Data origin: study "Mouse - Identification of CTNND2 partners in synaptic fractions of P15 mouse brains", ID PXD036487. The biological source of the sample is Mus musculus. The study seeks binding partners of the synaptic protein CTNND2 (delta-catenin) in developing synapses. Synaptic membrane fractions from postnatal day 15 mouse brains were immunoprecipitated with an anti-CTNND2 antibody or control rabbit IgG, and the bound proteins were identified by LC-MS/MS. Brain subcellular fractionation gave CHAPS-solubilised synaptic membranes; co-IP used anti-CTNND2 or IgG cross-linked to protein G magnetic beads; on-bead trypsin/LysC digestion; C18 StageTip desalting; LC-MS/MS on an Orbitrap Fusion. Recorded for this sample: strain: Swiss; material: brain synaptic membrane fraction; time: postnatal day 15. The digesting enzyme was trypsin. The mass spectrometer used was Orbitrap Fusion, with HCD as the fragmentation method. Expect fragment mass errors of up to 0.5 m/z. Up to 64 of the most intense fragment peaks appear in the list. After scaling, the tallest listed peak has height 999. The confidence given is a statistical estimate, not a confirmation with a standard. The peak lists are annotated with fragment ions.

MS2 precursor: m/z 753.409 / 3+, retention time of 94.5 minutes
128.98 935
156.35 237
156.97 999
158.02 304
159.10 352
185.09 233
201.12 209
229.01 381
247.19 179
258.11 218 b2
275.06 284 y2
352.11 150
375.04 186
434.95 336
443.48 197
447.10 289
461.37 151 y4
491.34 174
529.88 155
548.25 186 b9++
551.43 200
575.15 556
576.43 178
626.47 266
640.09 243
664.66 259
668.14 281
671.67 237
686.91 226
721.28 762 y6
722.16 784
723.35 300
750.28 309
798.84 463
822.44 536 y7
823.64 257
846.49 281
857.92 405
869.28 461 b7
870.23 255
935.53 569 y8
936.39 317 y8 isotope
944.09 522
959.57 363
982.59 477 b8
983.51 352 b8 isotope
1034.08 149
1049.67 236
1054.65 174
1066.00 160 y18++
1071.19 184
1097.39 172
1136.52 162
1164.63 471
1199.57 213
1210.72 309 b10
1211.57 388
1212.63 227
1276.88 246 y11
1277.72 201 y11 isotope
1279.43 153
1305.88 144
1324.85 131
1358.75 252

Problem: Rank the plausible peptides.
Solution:
1. KEVYFMAIIDILTPYDAKK, firm, 99%

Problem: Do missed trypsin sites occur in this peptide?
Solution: Missed cleavages: 2; C-terminal to K1 and K18.